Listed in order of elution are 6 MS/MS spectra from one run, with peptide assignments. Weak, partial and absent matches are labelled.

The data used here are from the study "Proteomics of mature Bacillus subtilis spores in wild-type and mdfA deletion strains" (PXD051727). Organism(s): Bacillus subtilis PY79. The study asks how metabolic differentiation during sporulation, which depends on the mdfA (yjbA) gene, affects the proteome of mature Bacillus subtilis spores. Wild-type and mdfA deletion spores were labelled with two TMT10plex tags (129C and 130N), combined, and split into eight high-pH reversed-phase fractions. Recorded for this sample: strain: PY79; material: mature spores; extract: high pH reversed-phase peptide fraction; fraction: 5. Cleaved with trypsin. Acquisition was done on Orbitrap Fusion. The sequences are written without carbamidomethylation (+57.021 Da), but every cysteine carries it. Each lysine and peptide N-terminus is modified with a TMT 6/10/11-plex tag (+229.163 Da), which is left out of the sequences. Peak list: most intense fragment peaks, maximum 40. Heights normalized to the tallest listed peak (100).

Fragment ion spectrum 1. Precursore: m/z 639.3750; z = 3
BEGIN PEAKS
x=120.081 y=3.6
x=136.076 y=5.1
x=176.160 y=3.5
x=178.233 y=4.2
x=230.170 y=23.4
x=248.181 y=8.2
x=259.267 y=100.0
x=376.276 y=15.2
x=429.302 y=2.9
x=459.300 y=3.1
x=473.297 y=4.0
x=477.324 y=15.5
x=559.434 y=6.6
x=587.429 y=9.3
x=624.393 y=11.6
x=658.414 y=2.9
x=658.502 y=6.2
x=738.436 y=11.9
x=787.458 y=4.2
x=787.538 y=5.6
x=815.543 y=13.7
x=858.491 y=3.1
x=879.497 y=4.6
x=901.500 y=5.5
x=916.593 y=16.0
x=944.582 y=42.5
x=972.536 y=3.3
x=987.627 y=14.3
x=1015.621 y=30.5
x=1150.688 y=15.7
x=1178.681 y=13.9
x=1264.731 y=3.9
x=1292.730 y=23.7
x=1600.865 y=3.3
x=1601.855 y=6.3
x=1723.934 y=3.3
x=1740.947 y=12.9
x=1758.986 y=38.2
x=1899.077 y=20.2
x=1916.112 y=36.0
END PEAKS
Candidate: KVEEAYNFTK
Posterior probability: 99%
Alternative assignments: none close
Molecular formula: C80[13C]12H145N16[15N]3O24; Precursor mass error: +0.4 ppm; Protein's organism: Bacillus subtilis; Measured neutral mass: 1915.103 Da
Fragment matches: y1 = 376.28; y2 = 477.32; y3 = 624.39; y4 = 738.44; y5 = 901.50; y6 = 972.54; b1 = 587.43; b3 = 815.54; b4 = 944.58; b5 = 1015.62; b6 = 1178.68; b7 = 1292.73; a1 = 559.43; a2 = 658.50; a3 = 787.54; a4 = 916.59; a5 = 987.63; a6 = 1150.69; a7 = 1264.73; precursor = 1916.11; imm. F = 120.08; imm. Y = 136.08; whole tag = 230.17

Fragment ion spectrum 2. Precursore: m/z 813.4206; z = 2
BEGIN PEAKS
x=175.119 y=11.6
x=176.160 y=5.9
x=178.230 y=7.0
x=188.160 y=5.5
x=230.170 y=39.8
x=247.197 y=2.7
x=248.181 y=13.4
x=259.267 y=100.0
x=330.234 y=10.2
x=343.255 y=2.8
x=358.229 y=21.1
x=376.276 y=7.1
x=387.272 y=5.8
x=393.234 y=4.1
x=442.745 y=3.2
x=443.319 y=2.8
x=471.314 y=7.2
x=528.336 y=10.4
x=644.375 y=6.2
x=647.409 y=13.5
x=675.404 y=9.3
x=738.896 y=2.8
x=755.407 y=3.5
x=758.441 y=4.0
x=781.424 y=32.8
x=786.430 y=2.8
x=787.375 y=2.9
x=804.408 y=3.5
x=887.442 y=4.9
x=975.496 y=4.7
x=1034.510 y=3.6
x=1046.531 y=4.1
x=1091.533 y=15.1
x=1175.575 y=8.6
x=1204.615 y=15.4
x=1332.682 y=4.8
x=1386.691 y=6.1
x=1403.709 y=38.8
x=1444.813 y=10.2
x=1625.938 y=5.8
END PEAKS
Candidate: QLGFM(ox)CGAELVR
Posterior probability: 99%
Alternative assignments: none close
Molecular formula: C67[13C]4H117N18[15N]O20S2; Precursor mass error: -0.1 ppm; Protein's organism: Bacillus subtilis; Measured neutral mass: 1624.827 Da
Fragment matches: y1 = 175.12; y3 = 387.27; y6 = 644.38; y7 = 804.41; b1 = 358.23; b2 = 471.31; b3 = 528.34; b4 = 675.40; y7-17 = 787.38; y8-64 = 887.44; y9-64 = 1034.51; y10-64 = 1091.53; y11-64 = 1204.62; b5-64 = 758.44; b7-64 = 975.50; b8-64 = 1046.53; b9-64 = 1175.58; a1 = 330.23; a2 = 443.32; a4 = 647.41; precursor-64(2+) = 781.42; whole tag = 230.17

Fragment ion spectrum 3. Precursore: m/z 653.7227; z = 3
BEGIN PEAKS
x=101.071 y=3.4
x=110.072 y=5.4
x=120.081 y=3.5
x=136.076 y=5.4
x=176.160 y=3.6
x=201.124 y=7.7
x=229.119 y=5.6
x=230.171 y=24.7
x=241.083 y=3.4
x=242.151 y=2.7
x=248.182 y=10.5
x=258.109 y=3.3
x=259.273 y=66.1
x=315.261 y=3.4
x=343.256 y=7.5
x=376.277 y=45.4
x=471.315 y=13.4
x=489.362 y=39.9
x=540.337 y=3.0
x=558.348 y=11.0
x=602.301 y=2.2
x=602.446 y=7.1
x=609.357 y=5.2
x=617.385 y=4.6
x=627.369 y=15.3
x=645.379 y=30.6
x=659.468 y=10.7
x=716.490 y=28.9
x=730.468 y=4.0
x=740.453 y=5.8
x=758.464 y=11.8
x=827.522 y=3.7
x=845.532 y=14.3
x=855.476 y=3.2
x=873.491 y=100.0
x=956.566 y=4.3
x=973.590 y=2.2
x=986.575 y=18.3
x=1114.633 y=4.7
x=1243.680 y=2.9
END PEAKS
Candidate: LQSSIDLQEGGLLK
Posterior probability: 99%
Alternative assignments: none close
Molecular formula: C81[13C]8H153N19[15N]2O27; Precursor mass error: +0.5 ppm; Protein's organism: Bacillus subtilis; Measured neutral mass: 1958.146 Da
Fragment matches: y1 = 376.28; y2 = 489.36; y3 = 602.45; y4 = 659.47; y5 = 716.49; y6 = 845.53; y7 = 973.59; b1 = 343.26; b2 = 471.32; b3 = 558.35; b4 = 645.38; b5 = 758.46; b6 = 873.49; b7 = 986.58; b8 = 1114.63; b9 = 1243.68; y6-18 = 827.52; y7-17 = 956.57; b3-18 = 540.34; b4-18 = 627.37; b5-18 = 740.45; b6-18 = 855.48; a1 = 315.26; a4 = 617.39; a5 = 730.47; int(SI) = 201.12; int(ID) = 229.12; int(LQ) = 242.15; int(QE) = 258.11; imm. Q = 101.07; whole tag = 230.17

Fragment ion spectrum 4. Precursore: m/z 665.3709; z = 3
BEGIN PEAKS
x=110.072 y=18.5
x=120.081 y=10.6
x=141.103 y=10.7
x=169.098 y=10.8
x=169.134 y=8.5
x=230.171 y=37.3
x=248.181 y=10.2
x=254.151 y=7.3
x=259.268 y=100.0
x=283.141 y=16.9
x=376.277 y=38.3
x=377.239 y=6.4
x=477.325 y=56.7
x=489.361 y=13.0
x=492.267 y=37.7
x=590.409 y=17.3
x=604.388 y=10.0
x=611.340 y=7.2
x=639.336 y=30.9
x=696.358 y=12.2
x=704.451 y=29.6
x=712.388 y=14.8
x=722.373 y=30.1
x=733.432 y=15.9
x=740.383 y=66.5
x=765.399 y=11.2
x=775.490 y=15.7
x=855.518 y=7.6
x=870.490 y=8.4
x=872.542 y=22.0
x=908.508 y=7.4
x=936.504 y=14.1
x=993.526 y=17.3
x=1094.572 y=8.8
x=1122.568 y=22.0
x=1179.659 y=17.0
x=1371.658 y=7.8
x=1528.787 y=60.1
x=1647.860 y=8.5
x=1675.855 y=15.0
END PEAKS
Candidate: FDFTPVGEPANLTK
Posterior probability: 99%
Alternative assignments: none close
Molecular formula: C87[13C]8H146N18[15N]2O26; Precursor mass error: -0.9 ppm; Protein's organism: Bacillus subtilis; Measured neutral mass: 1993.091 Da
Fragment matches: y1 = 376.28; y2 = 477.33; y3 = 590.41; y4 = 704.45; y5 = 775.49; y6 = 872.54; b1 = 377.24; b2 = 492.27; b3 = 639.34; b4 = 740.38; b6 = 936.50; b7 = 993.53; b8 = 1122.57; y6-17 = 855.52; b4-18 = 722.37; a3 = 611.34; a4 = 712.39; a6 = 908.51; a8 = 1094.57; int(PA-28) = 141.10; int(PA) = 169.10; int(PVG) = 254.15; int(PAN) = 283.14; imm. F = 120.08; whole tag = 230.17

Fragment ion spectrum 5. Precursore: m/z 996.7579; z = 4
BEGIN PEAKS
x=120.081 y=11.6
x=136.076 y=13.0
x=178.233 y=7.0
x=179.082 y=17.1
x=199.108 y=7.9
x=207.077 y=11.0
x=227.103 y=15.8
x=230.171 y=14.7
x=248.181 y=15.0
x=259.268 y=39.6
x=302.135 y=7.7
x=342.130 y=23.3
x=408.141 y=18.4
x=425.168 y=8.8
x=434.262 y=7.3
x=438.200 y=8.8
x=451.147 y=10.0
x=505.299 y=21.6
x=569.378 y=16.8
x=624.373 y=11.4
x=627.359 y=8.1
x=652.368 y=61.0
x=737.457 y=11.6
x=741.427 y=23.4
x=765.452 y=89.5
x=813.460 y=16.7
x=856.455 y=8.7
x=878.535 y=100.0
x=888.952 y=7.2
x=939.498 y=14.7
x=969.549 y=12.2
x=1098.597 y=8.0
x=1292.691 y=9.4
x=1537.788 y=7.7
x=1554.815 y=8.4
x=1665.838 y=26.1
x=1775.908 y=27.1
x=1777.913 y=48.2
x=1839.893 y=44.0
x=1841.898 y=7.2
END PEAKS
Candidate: GFAFLLPEDTSLSDVFIPPNELNTAM(ox)NGDIVM(ox)VR
Posterior probability: 60%
Alternative assignments: none close
Measured neutral mass: 3983.002 Da
Fragment matches: b2 = 434.26; b3 = 505.30; b4 = 652.37; b5 = 765.45; b6 = 878.54; y5-64 = 569.38; y7-64 = 741.43; a4 = 624.37; a5 = 737.46; int(SDV) = 302.14; int(PED) = 342.13; int(PPNE) = 438.20; imm. F = 120.08; whole tag = 230.17

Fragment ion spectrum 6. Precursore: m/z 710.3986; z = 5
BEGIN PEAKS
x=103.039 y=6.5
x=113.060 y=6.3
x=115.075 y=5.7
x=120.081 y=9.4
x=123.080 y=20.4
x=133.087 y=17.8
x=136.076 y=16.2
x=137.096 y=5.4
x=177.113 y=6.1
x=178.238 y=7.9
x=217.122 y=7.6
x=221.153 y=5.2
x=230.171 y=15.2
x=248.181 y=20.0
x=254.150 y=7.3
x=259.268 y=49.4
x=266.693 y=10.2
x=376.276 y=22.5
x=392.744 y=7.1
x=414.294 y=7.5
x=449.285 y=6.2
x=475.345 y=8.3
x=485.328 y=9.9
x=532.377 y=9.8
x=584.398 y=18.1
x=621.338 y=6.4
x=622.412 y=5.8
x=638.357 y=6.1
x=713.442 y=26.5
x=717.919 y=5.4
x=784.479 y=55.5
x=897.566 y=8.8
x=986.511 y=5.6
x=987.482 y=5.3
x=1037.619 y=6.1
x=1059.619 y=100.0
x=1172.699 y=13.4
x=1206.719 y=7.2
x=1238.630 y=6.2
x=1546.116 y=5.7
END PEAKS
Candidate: IAAVEAIASLVSEDELSADYVIPAPFDKR
Posterior probability: 90%
Alternative assignments: none close
Molecular formula: C155[13C]8H261N35[15N]2O50; Precursor mass error: +9.5 ppm; Protein's organism: Bacillus subtilis; Measured neutral mass: 3546.957 Da
Fragment matches: y2 = 532.38; y2(2+) = 266.69; y7 = 1059.62; y8 = 1172.70; y10(2+) = 717.92; b2 = 414.29; b3 = 485.33; b4 = 584.40; b5 = 713.44; b6 = 784.48; b7 = 897.57; b9-18 = 1037.62; imm. F = 120.08; imm. Y = 136.08; whole tag = 230.17